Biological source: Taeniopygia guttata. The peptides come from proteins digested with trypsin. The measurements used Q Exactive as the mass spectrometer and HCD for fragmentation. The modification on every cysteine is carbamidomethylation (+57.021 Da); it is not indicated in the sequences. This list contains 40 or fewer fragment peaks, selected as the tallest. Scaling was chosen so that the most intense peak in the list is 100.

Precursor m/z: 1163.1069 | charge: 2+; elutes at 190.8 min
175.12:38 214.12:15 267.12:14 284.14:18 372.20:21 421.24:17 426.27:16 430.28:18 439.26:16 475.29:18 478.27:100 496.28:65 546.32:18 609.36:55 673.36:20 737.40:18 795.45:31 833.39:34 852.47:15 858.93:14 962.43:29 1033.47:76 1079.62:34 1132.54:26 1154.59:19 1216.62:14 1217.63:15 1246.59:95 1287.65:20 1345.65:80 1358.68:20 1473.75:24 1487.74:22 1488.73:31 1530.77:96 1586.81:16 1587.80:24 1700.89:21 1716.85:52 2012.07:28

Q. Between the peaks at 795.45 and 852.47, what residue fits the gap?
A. Between the peaks lies a gap of 57.02, matching glycine (G), for which the residue mass is 57.02.

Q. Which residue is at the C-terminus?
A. R, arginine.

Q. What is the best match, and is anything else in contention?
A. (-17.03)-QLITGLWGKVNVAECGGEALAR 0.99

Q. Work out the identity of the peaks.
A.
mz,ion
175.12,y1
214.12,int. VN
372.20,int. WGK
421.24,b4-H2O
430.28,y4
439.26,b4
478.27,b5-H2O
496.28,b5
609.36,b6
673.36,y7
795.45,b7
833.39,y8
852.47,b8
858.93,y16^2+
962.43,y9
1033.47,y10
1079.62,b10
1132.54,y11
1154.59,precursor-NH3^2+
1246.59,y12
1345.65,y13
1473.75,y14
1530.77,y15
1716.85,y16

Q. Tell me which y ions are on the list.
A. y1, y4, y7, y8, y9, y10, y11, y12, y13, y14, y15 and y16.

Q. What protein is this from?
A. Hemoglobin subunit beta (LOC100222646, A0A674HT86), residues 169 to 190 (shared; other genes: 2).

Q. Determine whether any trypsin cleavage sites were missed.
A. Yes; the enzyme missed 1, after K9.